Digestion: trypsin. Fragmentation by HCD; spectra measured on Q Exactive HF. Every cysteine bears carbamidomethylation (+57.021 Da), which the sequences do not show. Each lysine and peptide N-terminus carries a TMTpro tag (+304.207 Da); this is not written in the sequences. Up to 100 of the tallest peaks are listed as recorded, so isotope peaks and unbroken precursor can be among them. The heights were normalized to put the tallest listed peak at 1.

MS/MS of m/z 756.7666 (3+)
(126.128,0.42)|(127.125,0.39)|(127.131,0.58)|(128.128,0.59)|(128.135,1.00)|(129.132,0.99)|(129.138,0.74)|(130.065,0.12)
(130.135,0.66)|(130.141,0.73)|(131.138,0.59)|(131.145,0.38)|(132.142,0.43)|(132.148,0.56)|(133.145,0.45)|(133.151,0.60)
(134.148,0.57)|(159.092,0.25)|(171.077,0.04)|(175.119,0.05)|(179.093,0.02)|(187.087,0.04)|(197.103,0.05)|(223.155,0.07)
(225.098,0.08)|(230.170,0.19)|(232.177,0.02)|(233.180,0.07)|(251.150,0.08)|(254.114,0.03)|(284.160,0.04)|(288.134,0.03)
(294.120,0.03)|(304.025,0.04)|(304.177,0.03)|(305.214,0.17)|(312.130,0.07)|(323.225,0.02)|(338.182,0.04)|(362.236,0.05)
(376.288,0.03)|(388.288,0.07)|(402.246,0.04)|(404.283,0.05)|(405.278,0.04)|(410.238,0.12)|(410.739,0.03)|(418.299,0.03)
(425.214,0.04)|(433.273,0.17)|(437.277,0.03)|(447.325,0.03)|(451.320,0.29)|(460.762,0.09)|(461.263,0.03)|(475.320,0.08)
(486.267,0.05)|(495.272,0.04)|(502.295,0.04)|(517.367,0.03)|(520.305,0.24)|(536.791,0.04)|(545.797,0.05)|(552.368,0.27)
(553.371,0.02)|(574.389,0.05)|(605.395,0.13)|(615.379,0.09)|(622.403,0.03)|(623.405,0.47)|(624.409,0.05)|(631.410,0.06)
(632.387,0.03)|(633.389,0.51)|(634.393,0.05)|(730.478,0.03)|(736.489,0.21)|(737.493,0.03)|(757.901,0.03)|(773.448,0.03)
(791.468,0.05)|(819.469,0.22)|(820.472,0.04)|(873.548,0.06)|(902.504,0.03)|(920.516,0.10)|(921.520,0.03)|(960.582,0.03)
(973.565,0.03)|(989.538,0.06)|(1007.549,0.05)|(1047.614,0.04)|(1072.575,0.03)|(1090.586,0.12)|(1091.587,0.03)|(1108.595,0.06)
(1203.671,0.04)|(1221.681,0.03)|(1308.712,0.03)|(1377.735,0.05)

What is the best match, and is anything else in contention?
QSIWTSTISSHLATK, secure, 99%

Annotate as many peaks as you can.
- reporter, 128.135
- reporter, 129.132
- reporter, 129.138
- reporter, 130.141
- reporter, 130.135
- reporter, 133.151
- reporter, 128.128
- reporter, 131.138
- reporter, 127.131
- reporter, 134.148
- reporter, 132.148
- b3+, 633.389
- y3+, 623.405
- reporter, 133.145
- reporter, 132.142
- reporter, 126.128
- reporter, 127.125
- reporter, 131.145
- y1+, 451.320
- y2+, 552.368
- Imm-W, 159.092
- b2+, 520.305
- b4+, 819.469
- y4+, 736.489
- b1+, 433.273
- tag ion, 305.214
- a3+, 605.395
- b7-H2O+, 1090.586
- b5+, 920.516
- b3-H2O+, 615.379
- internal-HL, 251.150
- internal-SH, 225.098
- internal-HL-CO, 223.155
- internal-SSH, 312.130
- b6-H2O+, 989.538
- b7+, 1108.595
- y5+, 873.548
- b10-H2O+, 1377.735
- b3+ iso1, 634.393
- a4+, 791.468
- b6+, 1007.549
- y3+ iso1, 624.409
- internal-SH-CO, 197.103
- b4+ iso1, 820.472
- b2-H2O+, 502.295
- a1+, 405.278
- internal-SHL, 338.182
- b8-H2O+, 1203.671
- internal-ISSH, 425.214
- y7+, 1047.614
- y4+ iso1, 737.493
- internal-SSH-H2O, 294.120
- internal-WT, 288.134
- b7-H2O+ iso1, 1091.587
- b9+, 1308.712
- y6+, 960.582
- y5++, 437.277
- b5+ iso1, 921.520
- b8+, 1221.681
- b5-H2O+, 902.504
- y2+ iso1, 553.371

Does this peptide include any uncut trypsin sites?
None present.

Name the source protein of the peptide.
Dihydropteridine reductase (Qdpr, P11348), residues 107 to 121.

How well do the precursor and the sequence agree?
The m/z should be 756.7663 in theory, so the error is +0.4 ppm.

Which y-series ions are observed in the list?
y1, y2, y3, y4, y5, y6 and y7.